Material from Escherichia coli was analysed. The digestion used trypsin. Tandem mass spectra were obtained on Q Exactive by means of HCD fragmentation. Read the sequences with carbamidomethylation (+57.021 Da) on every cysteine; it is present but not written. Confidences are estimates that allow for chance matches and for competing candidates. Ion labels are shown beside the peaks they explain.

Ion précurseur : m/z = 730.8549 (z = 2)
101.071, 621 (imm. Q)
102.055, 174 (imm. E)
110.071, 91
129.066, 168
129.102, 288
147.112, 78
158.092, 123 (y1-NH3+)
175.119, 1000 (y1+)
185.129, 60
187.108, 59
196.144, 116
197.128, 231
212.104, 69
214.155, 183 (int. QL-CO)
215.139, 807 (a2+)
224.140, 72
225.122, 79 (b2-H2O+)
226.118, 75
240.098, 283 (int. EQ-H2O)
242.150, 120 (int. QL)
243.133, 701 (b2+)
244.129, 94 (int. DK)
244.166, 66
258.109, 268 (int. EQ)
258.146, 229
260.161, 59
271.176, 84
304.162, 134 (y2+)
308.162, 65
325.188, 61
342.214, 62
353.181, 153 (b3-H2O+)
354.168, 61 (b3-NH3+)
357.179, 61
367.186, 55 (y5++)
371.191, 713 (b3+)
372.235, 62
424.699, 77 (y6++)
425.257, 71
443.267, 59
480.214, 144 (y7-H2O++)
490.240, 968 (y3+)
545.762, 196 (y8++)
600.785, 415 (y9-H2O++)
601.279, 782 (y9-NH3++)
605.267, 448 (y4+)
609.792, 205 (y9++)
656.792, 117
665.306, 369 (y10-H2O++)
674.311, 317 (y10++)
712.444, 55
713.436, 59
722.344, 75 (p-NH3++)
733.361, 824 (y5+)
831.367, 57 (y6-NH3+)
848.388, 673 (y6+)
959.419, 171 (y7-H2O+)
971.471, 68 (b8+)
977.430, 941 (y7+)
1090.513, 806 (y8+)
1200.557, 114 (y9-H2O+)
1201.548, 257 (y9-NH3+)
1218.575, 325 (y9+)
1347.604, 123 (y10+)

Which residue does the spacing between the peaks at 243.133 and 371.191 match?
A residue mass of 128.059, that of glutamine (Q), matches the observed gap of 128.058.

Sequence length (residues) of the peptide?
11 residues long.

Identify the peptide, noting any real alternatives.
IEQLEDKDWER, probability 99%